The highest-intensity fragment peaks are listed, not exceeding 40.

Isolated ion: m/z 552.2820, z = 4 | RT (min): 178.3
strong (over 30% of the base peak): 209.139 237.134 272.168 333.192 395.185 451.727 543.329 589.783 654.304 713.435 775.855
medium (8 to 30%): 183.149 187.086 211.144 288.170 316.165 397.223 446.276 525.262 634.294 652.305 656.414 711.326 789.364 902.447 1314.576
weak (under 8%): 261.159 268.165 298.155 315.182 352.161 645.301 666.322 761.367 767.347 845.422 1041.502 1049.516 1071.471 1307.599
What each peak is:
  333.19 y2
  446.28 y3
  543.33 y4
  272.17 y4(2+)
  656.41 y5
  713.44 y6
  237.13 b2
  352.16 b3
  652.31 b6
  789.36 b7
  395.19 b7(2+)
  902.45 b8
  451.73 b8(2+)
  1049.52 b9
  525.26 b9(2+)
  589.78 b10(2+)
  1307.60 b11
  654.30 b11(2+)
  775.86 b13(2+)
  315.18 y2-H2O
  316.17 y2-NH3
  634.29 b6-H2O
  645.30 b11-H2O(2+)
  767.35 b13-NH3(2+)
  209.14 a2
  761.37 a7
  183.15 LP-CO internal
  211.14 LP internal
  261.16 LF internal
  268.17 GLP internal
  397.22 PIW internal
Candidate peptides:
1) HVDNSVHLFEEWGLPIWK (99%)
Chemical formula: C105H148N26O27
Monoisotopic mass: 2205.1007 Da
Mass error: -0.8 ppm
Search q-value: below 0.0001
Source protein: Adenylylsulfate reductase, alpha subunit (apsA, Q8KE27)
Position in protein: 106-123
Organism: Chlorobaculum tepidum
Measured neutral mass: 2205.099 Da
Residues whose order the peaks leave open: H1-V2, N4-V6, W17-K18

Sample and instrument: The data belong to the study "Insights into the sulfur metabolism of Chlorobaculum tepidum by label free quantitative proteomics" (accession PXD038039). Sample from Chlorobaculum tepidum TLS. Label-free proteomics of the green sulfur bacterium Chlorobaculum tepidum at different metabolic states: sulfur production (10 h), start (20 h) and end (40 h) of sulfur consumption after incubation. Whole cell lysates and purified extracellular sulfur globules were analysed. The sample: material: whole cell lysate; time: 40 hours post incubation. The enzyme used for digestion was trypsin. Fragmentation type: HCD.